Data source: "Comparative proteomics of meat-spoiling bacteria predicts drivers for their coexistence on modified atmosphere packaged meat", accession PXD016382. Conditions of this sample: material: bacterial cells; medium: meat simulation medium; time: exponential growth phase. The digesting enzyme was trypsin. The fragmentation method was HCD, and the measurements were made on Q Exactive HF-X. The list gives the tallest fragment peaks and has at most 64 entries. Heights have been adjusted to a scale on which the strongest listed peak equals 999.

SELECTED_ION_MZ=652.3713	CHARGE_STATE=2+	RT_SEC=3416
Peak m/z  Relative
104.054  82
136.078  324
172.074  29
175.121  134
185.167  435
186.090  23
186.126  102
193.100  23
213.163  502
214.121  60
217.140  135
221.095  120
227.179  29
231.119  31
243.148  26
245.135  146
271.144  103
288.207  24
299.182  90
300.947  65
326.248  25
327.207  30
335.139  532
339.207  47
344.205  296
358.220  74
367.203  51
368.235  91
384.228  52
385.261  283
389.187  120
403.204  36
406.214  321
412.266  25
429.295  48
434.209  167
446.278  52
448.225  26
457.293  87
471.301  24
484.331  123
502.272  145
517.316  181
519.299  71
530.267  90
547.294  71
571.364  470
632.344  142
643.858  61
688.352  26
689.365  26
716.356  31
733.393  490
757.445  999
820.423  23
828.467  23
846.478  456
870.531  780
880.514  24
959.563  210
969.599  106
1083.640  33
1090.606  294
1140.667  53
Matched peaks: 175.12 y1; 288.21 y2; 385.26 y3; 484.33 y4; 571.36 y5; 757.45 y6; 870.53 y7; 969.60 y8; 1083.64 y9; 1140.67 y10; 221.10 b2; 335.14 b3; 434.21 b4; 547.29 b5; 368.24 y3-NH3; 530.27 b5-NH3; 716.36 b6-NH3; 193.10 a2; 406.21 a4; 519.30 a5; 643.86 prec-NH3^2+; 172.07 internal-GN; 186.13 internal-NV-CO; 214.12 internal-NV; 271.14 internal-GNV; 327.21 internal-NVL; 384.23 internal-GNVL; 136.08 immonium Y
Proposed sequence: YGNVLWSVPLR
Reliability: high
PTMs: none
Bonds covered: 10 of 10
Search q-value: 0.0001
Another precursor seems to contribute: LVMLLTDASAIR, charge 2, m/z 651.89; its peaks: 213.16 b2; 344.21 b3; 446.28 y4; 457.29 b4; 517.32 y5; 632.34 y6; 733.39 y7; 846.48 y8; 959.56 y9; 1090.61 y10